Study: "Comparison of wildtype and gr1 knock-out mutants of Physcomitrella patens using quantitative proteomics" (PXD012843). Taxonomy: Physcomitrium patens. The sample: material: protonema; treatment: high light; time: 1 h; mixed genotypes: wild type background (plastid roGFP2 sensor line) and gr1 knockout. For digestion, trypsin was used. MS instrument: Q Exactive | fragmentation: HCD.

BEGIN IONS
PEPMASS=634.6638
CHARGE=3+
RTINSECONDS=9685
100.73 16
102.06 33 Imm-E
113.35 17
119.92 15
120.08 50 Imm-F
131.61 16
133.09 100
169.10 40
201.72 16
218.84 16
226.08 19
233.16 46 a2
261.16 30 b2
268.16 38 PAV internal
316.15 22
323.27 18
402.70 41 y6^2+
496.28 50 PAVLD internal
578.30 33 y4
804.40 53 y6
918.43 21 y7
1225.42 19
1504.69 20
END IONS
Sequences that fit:
1. IFPAVLDVENPEFQQR [probable]
Calculated mass: 1900.9683 Da
Error: +0.7 ppm
Bond coverage: 4 of 15
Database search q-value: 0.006
Taxon: Physcomitrium patens
Order taken from the database: I1-F2, P3-E9, P11-E12, F13-R16